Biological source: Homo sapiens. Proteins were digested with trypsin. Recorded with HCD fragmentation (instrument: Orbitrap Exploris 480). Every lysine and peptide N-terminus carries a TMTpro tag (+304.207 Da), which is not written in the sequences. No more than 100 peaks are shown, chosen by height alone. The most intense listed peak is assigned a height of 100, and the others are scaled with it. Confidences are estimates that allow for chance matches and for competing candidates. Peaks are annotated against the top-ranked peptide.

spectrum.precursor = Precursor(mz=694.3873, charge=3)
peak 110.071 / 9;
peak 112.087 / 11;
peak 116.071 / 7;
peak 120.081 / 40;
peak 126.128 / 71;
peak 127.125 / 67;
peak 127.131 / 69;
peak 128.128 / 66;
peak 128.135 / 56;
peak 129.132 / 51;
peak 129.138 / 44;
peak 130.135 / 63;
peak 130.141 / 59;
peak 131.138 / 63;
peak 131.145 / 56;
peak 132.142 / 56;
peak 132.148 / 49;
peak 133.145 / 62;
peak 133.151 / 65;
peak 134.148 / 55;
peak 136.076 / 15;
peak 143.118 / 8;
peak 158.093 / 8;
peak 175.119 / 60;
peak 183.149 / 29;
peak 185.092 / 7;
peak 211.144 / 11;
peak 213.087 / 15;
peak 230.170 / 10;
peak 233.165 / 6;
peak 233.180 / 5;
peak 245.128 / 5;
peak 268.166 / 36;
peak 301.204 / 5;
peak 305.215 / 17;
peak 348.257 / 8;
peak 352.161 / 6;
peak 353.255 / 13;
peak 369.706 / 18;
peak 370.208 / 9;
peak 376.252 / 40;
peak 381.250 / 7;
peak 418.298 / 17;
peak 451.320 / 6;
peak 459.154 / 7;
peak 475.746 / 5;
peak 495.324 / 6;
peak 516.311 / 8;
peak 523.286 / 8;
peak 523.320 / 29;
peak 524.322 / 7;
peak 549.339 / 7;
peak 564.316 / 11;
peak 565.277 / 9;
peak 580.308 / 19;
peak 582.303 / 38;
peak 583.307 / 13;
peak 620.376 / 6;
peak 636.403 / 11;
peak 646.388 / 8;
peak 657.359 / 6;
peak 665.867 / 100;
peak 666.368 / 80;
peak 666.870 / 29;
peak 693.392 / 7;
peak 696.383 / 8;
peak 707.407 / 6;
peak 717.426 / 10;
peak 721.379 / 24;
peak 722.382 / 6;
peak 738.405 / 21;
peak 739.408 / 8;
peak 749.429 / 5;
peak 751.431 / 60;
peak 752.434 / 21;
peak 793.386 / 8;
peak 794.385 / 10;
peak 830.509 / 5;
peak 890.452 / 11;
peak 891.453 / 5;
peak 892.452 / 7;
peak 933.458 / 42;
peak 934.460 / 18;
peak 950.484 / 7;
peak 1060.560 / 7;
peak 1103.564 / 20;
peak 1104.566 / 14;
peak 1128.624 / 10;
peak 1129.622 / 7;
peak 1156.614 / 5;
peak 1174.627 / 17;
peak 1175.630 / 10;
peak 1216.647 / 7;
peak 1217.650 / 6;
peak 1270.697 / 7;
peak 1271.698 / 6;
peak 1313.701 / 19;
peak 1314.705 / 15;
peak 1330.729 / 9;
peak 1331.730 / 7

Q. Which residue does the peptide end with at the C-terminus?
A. Arginine, written R.

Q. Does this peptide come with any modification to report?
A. No modification to report.

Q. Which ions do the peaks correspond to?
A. 175.119 y1; 582.303 y4; 738.405 y5; 369.706 y5++; 950.484 y7; 475.746 y7++; 1330.729 y11; 665.867 y11++; 376.252 b1; 523.320 b2; 636.403 b3; 751.431 b4; 158.093 y1-NH3; 565.277 y4-NH3; 721.379 y5-NH3; 933.458 y7-NH3; 523.286 y8-H2O++; 1103.564 y9-NH3; 1216.647 y10-NH3; 1313.701 y11-NH3; 657.359 y11-NH3++; 348.257 a1; 495.324 a2; 183.149 int. PL-CO; 185.092 int. DP-CO; 211.144 int. PL; 213.087 int. DP; 245.128 int. PF; 268.166 int. PLG; 381.250 int. PLGL; 112.087 immonium R-NH3; 120.081 immonium F; 136.076 immonium Y; 305.215 cleaved tag; 126.128 reporter ion; 127.125 reporter ion; 127.131 reporter ion; 128.128 reporter ion; 128.135 reporter ion; 129.132 reporter ion; 129.138 reporter ion; 130.135 reporter ion; 130.141 reporter ion; 131.138 reporter ion; 131.145 reporter ion; 132.142 reporter ion; 132.148 reporter ion; 133.145 reporter ion; 133.151 reporter ion; 134.148 reporter ion; 370.208 y5++ iso1; 524.322 b2 iso1; 583.307 y4 iso1; 666.368 y11++ iso1; 666.870 y11++ iso2; 722.382 y5-NH3 iso1; 739.408 y5 iso1; 752.434 b4 iso1; 934.460 y7-NH3 iso1; 1104.566 y9-NH3 iso1; 1217.650 y10-NH3 iso1; 1314.705 y11-NH3 iso1; 1331.730 y11 iso1

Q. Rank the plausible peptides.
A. AFIDPLGLPDRPFYR
Assignment confidence: 99%
Other possibilities: none